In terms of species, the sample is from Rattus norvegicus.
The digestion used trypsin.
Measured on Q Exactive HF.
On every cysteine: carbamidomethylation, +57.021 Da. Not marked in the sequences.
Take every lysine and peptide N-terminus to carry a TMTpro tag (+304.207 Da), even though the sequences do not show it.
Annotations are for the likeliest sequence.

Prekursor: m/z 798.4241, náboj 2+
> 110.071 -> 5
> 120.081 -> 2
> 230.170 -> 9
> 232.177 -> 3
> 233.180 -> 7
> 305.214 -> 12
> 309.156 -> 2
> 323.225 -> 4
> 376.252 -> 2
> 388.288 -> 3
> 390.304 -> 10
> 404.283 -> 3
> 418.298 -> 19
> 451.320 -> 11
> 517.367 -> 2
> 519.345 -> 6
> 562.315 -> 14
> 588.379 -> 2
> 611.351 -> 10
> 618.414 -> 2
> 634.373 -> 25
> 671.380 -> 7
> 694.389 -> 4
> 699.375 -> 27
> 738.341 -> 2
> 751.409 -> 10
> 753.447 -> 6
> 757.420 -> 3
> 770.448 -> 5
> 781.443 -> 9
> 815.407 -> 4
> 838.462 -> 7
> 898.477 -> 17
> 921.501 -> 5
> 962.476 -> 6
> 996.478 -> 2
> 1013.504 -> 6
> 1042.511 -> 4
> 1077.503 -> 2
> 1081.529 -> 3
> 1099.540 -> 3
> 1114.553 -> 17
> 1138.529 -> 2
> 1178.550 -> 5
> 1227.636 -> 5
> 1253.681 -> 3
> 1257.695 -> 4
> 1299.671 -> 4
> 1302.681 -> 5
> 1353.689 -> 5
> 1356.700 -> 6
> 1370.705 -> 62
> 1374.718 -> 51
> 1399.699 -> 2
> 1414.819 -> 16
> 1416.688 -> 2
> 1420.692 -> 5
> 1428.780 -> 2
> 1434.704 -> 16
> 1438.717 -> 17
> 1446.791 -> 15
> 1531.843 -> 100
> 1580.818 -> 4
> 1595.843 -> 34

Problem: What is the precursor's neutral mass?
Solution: The m/z less the proton mass (1.00728), all multiplied by 2, is 1594.834 Da.

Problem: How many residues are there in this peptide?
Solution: A total of 8 residues.

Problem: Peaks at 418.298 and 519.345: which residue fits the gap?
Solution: The observed gap, 101.047, agrees with the residue mass of threonine (T), 101.048.

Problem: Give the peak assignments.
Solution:
451.320: y_1
611.351: y_2
815.407: y_4
962.476: y_5
1077.503: y_6
1178.550: y_7
418.298: b_1
519.345: b_2
634.373: b_3
781.443: b_4
838.462: b_5
694.389: y_3-64
751.409: y_4-64
898.477: y_5-64
1013.504: y_6-64
1114.553: y_7-64
921.501: b_6-64
1081.529: b_7-64
390.304: a_1
753.447: a_4
1595.843: precursor
120.081: imm(F)
305.214: intact tag

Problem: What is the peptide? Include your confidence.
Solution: {"ITDFGM[Oxidation]CK": 0.99}